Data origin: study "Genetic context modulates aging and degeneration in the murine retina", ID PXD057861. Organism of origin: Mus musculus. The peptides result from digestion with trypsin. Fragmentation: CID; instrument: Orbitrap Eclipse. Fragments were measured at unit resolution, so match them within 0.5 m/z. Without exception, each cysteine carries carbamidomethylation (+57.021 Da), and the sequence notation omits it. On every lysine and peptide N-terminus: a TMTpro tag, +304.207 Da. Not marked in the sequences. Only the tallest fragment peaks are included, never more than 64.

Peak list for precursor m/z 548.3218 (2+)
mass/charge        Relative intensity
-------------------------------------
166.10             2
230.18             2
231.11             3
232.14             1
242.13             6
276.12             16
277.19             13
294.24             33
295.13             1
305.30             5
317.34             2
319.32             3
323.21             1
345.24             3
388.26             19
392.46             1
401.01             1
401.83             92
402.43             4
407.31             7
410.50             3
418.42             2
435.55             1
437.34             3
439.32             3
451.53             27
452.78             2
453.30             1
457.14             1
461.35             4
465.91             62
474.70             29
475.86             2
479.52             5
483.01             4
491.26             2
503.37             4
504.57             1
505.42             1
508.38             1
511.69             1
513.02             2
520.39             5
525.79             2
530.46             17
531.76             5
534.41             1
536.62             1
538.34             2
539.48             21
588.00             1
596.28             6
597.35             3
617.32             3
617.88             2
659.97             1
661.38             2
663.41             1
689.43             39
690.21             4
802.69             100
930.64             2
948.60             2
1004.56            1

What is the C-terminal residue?
Residue: phenylalanine (F).

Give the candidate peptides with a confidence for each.
SSPLIQF, probability 98%

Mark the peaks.
y2-18: 276.12
y2: 294.24
y3: 407.31
a2: 451.53
b2-18: 461.35
y4-17: 503.37
y4: 520.39
precursor-18(2+): 539.48
y5: 617.32
b4: 689.43
b5: 802.69
b6: 930.64

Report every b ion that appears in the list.
b4, b5 and b6.

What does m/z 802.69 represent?
It is b5 at m/z 802.69: the first 5 residues (SSPLI), charge 1+.

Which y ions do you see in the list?
y2, y3, y4 and y5.